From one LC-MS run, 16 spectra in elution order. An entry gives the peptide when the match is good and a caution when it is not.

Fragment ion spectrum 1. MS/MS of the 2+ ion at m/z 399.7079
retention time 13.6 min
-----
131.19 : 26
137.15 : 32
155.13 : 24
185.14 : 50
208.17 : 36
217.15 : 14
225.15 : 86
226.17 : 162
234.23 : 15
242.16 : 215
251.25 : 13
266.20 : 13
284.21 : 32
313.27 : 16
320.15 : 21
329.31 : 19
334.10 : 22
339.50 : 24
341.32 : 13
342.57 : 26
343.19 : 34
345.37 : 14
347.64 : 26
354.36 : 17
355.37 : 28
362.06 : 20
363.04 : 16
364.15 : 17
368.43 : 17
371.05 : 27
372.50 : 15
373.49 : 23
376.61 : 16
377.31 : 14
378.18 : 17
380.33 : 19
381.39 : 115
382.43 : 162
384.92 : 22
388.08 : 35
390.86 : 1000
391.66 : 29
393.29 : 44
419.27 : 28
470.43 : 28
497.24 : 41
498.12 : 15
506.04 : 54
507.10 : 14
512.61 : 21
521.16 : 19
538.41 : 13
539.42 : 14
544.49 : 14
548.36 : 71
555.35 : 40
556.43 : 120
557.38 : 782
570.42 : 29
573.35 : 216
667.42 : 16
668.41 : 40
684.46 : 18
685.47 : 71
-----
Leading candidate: IQEDASK(+8)
How sure: firm, 98%
Bonds covered: 3 of 6
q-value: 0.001
Species: Staphylococcus aureus
Neutral mass: 797.401 Da
Explained peaks: [(137.15, "y1-H2O"), (155.13, "y1"), (225.15, "b2-NH3 or y2-NH3"), (242.16, "y2 or b2"), (390.86, "precursor-H2O 2+"), (557.38, "y5"), (668.41, "y6-NH3"), (685.47, "y6")]

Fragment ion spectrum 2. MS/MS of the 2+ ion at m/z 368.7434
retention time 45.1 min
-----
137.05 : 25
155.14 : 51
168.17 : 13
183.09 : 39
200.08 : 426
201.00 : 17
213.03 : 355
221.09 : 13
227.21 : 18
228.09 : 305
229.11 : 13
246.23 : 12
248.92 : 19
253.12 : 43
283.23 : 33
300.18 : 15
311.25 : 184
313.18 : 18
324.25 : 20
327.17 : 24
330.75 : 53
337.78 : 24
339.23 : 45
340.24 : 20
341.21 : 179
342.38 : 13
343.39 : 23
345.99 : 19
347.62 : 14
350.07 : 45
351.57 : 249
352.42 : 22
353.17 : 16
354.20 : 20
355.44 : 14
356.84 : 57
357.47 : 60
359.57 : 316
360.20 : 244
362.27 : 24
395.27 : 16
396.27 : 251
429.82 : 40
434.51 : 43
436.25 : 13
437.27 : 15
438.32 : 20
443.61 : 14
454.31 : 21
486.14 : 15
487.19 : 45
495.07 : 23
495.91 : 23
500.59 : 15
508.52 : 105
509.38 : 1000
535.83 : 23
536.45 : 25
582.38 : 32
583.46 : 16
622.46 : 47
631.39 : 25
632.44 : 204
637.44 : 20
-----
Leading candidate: LNAIVAK(+8)
How sure: tentative, 60%
Neutral mass: 735.472 Da
Explained peaks: [(137.05, "y1-H2O"), (155.14, "y1"), (200.08, "a2"), (228.09, "b2"), (359.57, "precursor-H2O 2+"), (509.38, "y5"), (582.38, "b6"), (583.46, "b6 isotope")]

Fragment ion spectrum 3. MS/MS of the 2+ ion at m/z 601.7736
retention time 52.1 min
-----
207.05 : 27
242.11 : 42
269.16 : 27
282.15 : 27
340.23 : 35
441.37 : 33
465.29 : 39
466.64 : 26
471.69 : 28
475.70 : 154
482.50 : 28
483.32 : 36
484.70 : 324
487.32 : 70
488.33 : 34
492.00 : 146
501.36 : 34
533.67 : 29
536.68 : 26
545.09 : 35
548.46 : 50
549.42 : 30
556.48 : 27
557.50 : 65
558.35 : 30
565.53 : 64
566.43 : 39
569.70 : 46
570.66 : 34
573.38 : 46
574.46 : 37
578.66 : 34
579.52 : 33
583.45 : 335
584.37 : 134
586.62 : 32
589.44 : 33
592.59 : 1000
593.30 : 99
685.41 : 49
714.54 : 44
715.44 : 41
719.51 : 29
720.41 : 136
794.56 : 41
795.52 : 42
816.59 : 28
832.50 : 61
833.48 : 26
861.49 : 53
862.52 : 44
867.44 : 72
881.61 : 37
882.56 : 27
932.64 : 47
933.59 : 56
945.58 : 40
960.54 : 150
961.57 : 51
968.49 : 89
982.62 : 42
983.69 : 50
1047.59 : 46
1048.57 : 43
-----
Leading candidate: SFTM(ox)GDYVTR(+10)
How sure: firm, 99%
Bonds covered: 4 of 9
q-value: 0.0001
Species: Staphylococcus aureus
Neutral mass: 1201.533 Da
Explained peaks: [(269.16, "y2-NH3"), (465.29, "b4-H2O"), (475.70, "y8-H2O 2+"), (483.32, "b4"), (484.70, "y8 2+"), (548.46, "y4"), (592.59, "precursor-H2O 2+"), (720.41, "y6"), (867.44, "y7"), (968.49, "y8")]

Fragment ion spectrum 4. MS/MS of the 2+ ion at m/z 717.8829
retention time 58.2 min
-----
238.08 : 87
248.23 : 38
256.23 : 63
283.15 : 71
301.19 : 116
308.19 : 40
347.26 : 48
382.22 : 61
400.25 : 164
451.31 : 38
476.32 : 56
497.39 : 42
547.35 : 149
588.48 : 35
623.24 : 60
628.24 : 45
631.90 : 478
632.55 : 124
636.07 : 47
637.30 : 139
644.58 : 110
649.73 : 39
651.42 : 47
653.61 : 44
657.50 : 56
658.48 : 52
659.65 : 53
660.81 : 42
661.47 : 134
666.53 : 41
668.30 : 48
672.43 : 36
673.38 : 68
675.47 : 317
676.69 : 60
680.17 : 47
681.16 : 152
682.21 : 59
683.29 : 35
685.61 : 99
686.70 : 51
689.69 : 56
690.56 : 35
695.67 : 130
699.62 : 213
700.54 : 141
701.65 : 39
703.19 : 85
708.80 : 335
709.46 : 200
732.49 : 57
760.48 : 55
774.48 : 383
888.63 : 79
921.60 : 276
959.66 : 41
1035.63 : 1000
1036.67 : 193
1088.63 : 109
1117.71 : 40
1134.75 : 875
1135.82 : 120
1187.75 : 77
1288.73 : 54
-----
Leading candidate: (cam)-DKVNFVQAEVTK
How sure: fair, 75%
Neutral mass: 1433.751 Da
Explained peaks: [(248.23, "y2"), (283.15, "b2-H2O"), (301.19, "b2"), (347.26, "y3"), (382.22, "b3-H2O"), (400.25, "b3"), (476.32, "y4"), (497.39, "b4-NH3"), (547.35, "y5"), (631.90, "y11 2+"), (657.50, "y6-H2O"), (661.47, "b5"), (675.47, "y6"), (708.80, "precursor-H2O 2+"), (732.49, "a6"), (760.48, "b6"), (774.48, "y7"), (888.63, "b7"), (921.60, "y8"), (959.66, "b8"), (1035.63, "y9"), (1036.67, "y9 isotope"), (1088.63, "b9"), (1117.71, "y10-NH3"), (1134.75, "y10"), (1135.82, "y10 isotope"), (1187.75, "b10"), (1288.73, "b11")]

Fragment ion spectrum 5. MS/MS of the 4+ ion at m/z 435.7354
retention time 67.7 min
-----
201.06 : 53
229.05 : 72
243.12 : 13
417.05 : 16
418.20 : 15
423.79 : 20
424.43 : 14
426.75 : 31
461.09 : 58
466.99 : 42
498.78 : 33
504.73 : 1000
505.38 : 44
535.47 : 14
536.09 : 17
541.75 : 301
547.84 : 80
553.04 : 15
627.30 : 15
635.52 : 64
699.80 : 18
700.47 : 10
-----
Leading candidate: VELENGHEILAHVSGK(+8)
How sure: fair, 80%
Neutral mass: 1738.912 Da
Explained peaks: [(201.06, "a2"), (229.05, "b2"), (466.99, "y13 3+"), (504.73, "y14 3+"), (541.75, "y15-H2O 3+ or y10-NH3 2+"), (547.84, "y15 3+"), (635.52, "y12 2+")]

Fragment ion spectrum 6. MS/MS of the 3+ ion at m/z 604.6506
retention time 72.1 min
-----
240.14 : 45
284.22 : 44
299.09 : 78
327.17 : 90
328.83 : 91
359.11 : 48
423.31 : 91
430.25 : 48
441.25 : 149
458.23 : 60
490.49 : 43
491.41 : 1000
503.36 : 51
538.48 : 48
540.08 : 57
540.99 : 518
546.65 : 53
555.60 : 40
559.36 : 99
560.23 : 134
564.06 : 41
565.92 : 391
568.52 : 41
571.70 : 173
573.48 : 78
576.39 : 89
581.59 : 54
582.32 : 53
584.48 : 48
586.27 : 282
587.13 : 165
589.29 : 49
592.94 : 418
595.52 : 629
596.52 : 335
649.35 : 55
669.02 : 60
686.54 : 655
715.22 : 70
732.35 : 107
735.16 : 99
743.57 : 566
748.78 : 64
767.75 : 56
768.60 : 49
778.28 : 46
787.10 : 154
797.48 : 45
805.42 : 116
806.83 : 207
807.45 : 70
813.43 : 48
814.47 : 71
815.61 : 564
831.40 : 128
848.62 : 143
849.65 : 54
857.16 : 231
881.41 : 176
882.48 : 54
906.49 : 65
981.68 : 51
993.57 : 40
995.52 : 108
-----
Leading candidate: (+26)-VGGSNYQVPVEVRPER
How sure: speculative, 35%
Neutral mass: 1810.930 Da
Explained peaks: [(240.14, "b3"), (327.17, "b4"), (328.83, "y5 2+"), (423.31, "b5-H2O"), (441.25, "b5"), (491.41, "y8 2+"), (540.99, "y9 2+"), (576.39, "a6"), (586.27, "b6-H2O"), (686.54, "y11 2+"), (732.35, "b7"), (743.57, "y12 2+"), (787.10, "y13 2+"), (813.43, "b8-H2O"), (815.61, "y14 2+"), (831.40, "b8"), (981.68, "y8")]

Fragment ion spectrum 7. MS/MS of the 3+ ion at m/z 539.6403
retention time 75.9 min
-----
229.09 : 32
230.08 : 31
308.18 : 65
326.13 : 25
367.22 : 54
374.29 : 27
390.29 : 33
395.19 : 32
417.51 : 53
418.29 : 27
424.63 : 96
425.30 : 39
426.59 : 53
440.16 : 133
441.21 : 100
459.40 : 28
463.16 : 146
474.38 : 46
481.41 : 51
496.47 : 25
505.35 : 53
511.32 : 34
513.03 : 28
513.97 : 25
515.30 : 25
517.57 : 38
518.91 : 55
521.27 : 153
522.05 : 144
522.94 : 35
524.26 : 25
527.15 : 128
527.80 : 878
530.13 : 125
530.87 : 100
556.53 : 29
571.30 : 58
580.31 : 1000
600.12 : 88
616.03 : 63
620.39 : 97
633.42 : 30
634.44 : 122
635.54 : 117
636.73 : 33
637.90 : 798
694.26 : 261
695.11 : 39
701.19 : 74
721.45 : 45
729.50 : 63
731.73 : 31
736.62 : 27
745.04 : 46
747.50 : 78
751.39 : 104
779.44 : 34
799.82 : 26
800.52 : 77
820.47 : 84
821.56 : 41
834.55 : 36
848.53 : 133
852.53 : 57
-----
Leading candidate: QTIDPTLTLEDVK(+8)K(+8)
How sure: firm, 99%
Bonds covered: 10 of 13
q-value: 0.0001
Species: Staphylococcus aureus
Neutral mass: 1615.899 Da
Explained peaks: [(390.29, "y3"), (424.63, "y7 2+"), (440.16, "b4-H2O"), (481.41, "y8 2+"), (505.35, "y4"), (580.31, "y10 2+"), (634.44, "y5"), (637.90, "y11 2+"), (694.26, "y12 2+"), (729.50, "y6-H2O"), (745.04, "y13 2+"), (747.50, "y6"), (751.39, "b7-H2O"), (848.53, "y7")]

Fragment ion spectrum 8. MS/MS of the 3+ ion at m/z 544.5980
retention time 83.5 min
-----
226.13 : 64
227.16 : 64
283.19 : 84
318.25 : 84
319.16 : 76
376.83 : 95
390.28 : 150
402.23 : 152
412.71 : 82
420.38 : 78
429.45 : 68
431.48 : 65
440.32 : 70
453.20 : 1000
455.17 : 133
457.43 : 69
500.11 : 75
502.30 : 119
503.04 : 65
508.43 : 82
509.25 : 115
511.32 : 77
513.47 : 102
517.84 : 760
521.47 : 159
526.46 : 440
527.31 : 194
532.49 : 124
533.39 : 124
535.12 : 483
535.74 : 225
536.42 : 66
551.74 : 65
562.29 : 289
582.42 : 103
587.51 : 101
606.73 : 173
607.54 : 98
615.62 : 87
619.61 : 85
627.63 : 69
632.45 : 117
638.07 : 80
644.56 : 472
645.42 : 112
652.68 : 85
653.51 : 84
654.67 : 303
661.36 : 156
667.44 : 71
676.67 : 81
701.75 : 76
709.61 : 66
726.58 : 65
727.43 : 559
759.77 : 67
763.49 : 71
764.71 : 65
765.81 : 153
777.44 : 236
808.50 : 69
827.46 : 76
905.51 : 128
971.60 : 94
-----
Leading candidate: K(+8)DQFTVPFVC(cam)GC(cam)R(+10)
How sure: firm, 99%
Bonds covered: 7 of 12
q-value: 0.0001
Species: Staphylococcus aureus
Neutral mass: 1630.772 Da
Explained peaks: [(402.23, "y3"), (412.71, "b7 2+"), (453.20, "y7 2+"), (503.04, "y8 2+"), (509.25, "b4-H2O"), (535.74, "b9 2+"), (562.29, "y4"), (644.56, "b11 2+"), (661.36, "y5"), (727.43, "b6"), (808.50, "y6"), (905.51, "y7"), (971.60, "b8")]

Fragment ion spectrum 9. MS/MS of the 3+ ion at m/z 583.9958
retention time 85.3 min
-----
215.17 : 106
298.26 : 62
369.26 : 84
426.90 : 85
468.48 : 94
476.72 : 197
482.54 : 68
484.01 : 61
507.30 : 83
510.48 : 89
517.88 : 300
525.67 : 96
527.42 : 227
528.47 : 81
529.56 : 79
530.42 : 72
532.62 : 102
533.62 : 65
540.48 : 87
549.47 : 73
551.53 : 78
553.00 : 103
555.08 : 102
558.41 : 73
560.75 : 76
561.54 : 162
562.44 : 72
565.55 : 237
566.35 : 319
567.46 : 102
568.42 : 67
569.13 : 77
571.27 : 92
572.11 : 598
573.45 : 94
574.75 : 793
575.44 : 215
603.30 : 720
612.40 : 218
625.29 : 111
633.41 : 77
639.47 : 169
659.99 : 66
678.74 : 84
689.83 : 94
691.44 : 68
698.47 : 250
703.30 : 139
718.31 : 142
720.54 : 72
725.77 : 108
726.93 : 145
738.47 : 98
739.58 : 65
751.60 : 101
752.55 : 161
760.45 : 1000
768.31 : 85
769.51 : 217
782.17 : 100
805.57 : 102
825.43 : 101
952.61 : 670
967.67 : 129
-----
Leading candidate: LVNSLPQGATATDLALR(+10)
How sure: good, 85%
Bonds covered: 5 of 16
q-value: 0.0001
Species: Staphylococcus aureus
Neutral mass: 1748.966 Da
Explained peaks: [(298.26, "y2"), (369.26, "y3"), (517.88, "b11-H2O 2+"), (527.42, "b5"), (528.47, "b5 isotope"), (612.40, "y12 2+"), (659.99, "y13-H2O 2+"), (691.44, "b14 2+"), (698.47, "y6"), (726.93, "b15 2+"), (751.60, "y7-H2O"), (752.55, "b7"), (760.45, "y15-H2O 2+"), (769.51, "y7 or y15 2+")]

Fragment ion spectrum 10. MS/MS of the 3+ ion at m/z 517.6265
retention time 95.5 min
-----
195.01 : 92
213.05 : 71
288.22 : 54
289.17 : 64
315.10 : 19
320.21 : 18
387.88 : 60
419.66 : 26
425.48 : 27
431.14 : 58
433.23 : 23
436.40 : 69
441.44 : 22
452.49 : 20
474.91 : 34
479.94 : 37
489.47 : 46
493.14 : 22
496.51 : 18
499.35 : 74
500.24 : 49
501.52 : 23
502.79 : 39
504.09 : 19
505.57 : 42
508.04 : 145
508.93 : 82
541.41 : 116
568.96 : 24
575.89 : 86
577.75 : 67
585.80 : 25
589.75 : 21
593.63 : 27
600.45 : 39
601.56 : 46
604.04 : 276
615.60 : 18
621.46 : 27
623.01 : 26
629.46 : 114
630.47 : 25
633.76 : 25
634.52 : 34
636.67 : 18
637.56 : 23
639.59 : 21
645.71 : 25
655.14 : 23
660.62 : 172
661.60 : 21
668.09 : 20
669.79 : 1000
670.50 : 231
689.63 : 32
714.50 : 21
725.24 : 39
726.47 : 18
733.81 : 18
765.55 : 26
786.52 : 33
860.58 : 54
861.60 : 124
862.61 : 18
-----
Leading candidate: TEIK(+8)TVEIPFETK(+8)
How sure: good, 90%
Bonds covered: 3 of 12
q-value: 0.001
Species: Staphylococcus aureus
Neutral mass: 1549.858 Da
Explained peaks: [(213.05, "b2-H2O"), (436.40, "y7 2+"), (629.46, "y5"), (630.47, "y5 isotope"), (660.62, "y11 2+")]

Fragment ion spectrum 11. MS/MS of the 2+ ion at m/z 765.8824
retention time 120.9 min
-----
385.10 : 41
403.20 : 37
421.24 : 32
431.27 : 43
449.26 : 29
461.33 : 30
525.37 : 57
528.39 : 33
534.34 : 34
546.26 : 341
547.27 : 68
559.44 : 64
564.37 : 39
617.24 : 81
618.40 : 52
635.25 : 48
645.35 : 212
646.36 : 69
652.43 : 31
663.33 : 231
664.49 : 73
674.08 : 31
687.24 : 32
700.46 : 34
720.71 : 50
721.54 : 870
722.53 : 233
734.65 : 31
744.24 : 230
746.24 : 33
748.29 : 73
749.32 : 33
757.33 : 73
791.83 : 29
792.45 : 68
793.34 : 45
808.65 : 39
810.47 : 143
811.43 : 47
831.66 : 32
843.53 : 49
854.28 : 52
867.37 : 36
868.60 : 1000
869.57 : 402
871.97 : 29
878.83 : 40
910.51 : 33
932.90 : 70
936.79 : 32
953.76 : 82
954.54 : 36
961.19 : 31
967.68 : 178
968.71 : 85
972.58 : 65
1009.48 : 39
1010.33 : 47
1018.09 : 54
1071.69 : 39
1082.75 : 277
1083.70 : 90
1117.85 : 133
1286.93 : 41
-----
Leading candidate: EDGFDVFPVAEAVK(+8)
How sure: good, 90%
Bonds covered: 6 of 13
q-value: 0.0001
Species: Staphylococcus aureus
Neutral mass: 1529.750 Da
Explained peaks: [(421.24, "a4"), (431.27, "b4-H2O"), (449.26, "b4"), (525.37, "y5"), (546.26, "b5-H2O"), (564.37, "b5"), (645.35, "b6-H2O"), (663.33, "b6"), (664.49, "b6 isotope"), (721.54, "y7"), (722.53, "y7 isotope"), (792.45, "b7-H2O"), (793.34, "b7-H2O isotope"), (810.47, "b7"), (811.43, "b7 isotope"), (868.60, "y8"), (869.57, "y8 isotope"), (967.68, "y9"), (968.71, "y9 isotope"), (1082.75, "y10"), (1083.70, "y10 isotope"), (1286.93, "y12")]

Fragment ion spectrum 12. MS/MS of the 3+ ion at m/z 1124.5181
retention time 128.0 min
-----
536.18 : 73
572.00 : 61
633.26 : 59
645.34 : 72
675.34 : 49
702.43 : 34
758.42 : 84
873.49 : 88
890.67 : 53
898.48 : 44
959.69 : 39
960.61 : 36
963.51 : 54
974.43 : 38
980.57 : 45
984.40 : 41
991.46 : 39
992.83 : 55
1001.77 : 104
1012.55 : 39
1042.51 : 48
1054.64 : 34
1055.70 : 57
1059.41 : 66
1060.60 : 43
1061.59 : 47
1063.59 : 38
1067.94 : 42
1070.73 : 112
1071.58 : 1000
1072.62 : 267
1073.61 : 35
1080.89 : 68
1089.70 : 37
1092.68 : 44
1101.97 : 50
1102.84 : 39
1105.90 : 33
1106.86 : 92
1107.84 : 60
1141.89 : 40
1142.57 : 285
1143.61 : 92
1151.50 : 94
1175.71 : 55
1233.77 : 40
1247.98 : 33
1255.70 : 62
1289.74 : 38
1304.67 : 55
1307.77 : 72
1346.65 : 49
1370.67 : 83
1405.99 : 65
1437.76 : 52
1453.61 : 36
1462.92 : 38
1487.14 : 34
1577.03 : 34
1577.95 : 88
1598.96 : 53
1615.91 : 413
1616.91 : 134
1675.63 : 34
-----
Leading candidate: LDEK(+8)GEPTLELNDDGGYFDLAPTDLGENC(cam)R(+10)
How sure: firm, 99%
Bonds covered: 12 of 29
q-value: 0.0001
Neutral mass: 3370.532 Da
Explained peaks: [(645.34, "y5"), (758.42, "y6"), (873.49, "y7"), (974.43, "y8"), (1001.77, "b18 2+"), (1071.58, "y9"), (1072.62, "y9 isotope"), (1092.68, "a10"), (1106.86, "b20-H2O 2+"), (1142.57, "y10"), (1143.61, "y10 isotope"), (1151.50, "b21 2+"), (1233.77, "b11"), (1255.70, "y11"), (1307.77, "b24 2+"), (1346.65, "y24 2+"), (1370.67, "y12"), (1462.92, "b13"), (1577.95, "b14")]

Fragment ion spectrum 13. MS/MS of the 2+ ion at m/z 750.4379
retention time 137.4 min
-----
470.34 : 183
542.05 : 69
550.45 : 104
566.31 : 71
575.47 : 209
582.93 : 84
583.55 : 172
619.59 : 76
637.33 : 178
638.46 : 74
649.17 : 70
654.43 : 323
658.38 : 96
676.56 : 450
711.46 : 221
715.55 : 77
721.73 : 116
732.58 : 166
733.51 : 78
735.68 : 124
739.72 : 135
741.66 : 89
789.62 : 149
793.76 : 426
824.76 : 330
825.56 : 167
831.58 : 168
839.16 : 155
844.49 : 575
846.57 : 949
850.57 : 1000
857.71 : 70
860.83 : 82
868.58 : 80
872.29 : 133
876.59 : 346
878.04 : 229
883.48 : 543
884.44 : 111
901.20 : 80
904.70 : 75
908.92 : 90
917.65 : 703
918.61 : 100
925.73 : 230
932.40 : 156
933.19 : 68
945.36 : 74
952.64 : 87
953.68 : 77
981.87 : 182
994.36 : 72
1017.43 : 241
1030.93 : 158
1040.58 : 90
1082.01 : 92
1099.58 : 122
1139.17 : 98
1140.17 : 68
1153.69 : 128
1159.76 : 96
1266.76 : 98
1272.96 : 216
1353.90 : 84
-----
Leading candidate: (cam)-AVLELAGITDILSK
How sure: fair, 70%
Neutral mass: 1498.861 Da
Explained peaks: [(470.34, "b4"), (575.47, "y5"), (583.55, "b5"), (654.43, "b6"), (676.56, "y6"), (711.46, "b7"), (741.66, "precursor-H2O 2+"), (789.62, "y7"), (824.76, "b8"), (825.56, "b8 isotope"), (846.57, "y8"), (917.65, "y9"), (918.61, "y9 isotope"), (925.73, "b9"), (1030.93, "y10"), (1040.58, "b10"), (1153.69, "b11"), (1159.76, "y11"), (1266.76, "b12"), (1272.96, "y12"), (1353.90, "b13")]

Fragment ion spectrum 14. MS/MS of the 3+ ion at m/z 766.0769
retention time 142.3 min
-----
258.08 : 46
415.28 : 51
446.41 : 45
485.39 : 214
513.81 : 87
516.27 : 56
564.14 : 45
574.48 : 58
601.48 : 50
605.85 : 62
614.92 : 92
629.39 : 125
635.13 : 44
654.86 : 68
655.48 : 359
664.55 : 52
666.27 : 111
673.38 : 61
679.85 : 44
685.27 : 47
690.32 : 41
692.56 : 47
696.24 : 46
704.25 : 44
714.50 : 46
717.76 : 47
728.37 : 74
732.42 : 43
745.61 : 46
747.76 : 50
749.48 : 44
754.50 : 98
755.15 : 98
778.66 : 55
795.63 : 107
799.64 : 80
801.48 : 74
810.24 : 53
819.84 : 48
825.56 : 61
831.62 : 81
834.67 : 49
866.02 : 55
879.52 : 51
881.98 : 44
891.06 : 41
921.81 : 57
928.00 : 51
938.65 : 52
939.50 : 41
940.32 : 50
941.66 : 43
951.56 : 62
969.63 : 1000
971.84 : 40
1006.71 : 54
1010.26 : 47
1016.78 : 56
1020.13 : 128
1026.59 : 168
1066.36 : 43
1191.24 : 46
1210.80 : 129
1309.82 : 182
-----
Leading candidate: (cam)-SIEEIVANLDSVPANIQTAVR
How sure: fair, 65%
Neutral mass: 2295.209 Da
Explained peaks: [(446.41, "y4"), (485.39, "y9 2+"), (513.81, "b9 2+"), (516.27, "b4"), (574.48, "y5"), (605.85, "b11-H2O 2+"), (614.92, "b11 2+"), (629.39, "b5"), (655.48, "b12-H2O 2+"), (664.55, "b12 2+"), (692.56, "y13 2+"), (728.37, "b6"), (749.48, "y14 2+"), (799.64, "b7"), (801.48, "y7"), (834.67, "y16 2+"), (891.06, "y17 2+"), (951.56, "y9-H2O"), (969.63, "y9"), (1020.13, "y19 2+"), (1026.59, "b9"), (1309.82, "b12-H2O")]

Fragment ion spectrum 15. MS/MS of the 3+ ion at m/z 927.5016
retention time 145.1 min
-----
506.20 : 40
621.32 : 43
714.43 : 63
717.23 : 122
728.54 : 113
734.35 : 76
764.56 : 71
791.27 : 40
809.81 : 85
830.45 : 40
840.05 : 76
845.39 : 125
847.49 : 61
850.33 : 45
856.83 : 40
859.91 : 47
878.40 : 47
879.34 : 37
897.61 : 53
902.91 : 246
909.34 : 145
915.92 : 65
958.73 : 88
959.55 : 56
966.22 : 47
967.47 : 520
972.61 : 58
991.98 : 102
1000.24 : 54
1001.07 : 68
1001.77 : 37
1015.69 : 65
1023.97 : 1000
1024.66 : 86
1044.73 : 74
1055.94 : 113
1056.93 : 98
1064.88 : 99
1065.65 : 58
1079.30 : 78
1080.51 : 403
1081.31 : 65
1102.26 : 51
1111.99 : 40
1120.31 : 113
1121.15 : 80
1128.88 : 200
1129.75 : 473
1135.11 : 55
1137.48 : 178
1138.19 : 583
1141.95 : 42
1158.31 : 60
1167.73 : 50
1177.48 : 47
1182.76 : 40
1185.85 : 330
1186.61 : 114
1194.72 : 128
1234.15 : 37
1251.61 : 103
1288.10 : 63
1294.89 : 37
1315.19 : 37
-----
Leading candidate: YDNLDIIEDAYGINLR(+10)PLLTLAEK(+8)
How sure: good, 90%
Bonds covered: 10 of 23
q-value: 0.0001
Species: Staphylococcus aureus
Neutral mass: 2779.483 Da
Explained peaks: [(506.20, "b4"), (621.32, "b5"), (717.23, "b6-NH3"), (728.54, "y13 2+"), (734.35, "b6"), (809.81, "y14 2+"), (830.45, "b7-NH3"), (845.39, "y15 2+"), (847.49, "b7"), (902.91, "y16 2+"), (958.73, "y17-H2O 2+"), (967.47, "y17 2+"), (1023.97, "y18 2+"), (1080.51, "y19 2+"), (1138.19, "y20 2+"), (1185.85, "y21-H2O 2+"), (1194.72, "y21 2+"), (1251.61, "y22 2+")]

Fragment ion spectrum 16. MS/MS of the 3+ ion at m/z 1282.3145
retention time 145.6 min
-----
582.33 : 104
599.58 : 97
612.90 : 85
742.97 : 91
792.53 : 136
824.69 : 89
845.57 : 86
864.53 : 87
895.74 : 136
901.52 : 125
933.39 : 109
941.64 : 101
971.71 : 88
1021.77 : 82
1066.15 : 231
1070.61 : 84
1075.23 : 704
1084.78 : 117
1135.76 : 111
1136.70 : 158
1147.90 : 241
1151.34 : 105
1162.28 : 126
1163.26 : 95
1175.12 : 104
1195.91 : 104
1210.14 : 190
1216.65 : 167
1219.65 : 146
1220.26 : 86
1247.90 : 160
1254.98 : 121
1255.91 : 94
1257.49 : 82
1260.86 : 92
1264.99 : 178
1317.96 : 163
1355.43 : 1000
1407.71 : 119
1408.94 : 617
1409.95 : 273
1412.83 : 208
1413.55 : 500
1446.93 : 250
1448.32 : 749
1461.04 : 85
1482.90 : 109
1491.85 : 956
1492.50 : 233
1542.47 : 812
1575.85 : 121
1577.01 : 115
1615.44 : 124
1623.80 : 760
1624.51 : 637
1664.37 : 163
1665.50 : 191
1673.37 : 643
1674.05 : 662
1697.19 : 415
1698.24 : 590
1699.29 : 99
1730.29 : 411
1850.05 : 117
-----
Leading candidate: VIFPDYHVIGISELIPDFDVEETGSTFEENAILK(+8)
How sure: good, 90%
Bonds covered: 10 of 33
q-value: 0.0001
Species: Staphylococcus aureus
Neutral mass: 3843.922 Da
Explained peaks: [(792.53, "b14 2+"), (824.69, "y7"), (895.74, "y16 2+"), (971.71, "y8 or b8"), (1075.23, "y19 2+"), (1084.78, "b9"), (1135.76, "b20 2+"), (1216.65, "y11"), (1254.98, "b11"), (1255.91, "b11 isotope"), (1264.99, "b22 2+"), (1317.96, "y12"), (1446.93, "y13"), (1575.85, "y14"), (1577.01, "y14 isotope"), (1697.19, "b15")]

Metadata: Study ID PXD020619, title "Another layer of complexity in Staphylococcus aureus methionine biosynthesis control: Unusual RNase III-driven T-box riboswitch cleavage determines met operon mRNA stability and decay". Sample species: Staphylococcus aureus subsp. aureus str. Newman. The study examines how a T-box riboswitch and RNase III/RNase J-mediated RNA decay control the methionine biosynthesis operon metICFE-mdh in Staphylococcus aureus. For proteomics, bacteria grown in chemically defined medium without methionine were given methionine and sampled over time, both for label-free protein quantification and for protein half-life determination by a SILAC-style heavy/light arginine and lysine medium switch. Cleaved with trypsin. The experiment used CID for fragmentation. Fragment tolerance: 0.5 m/z.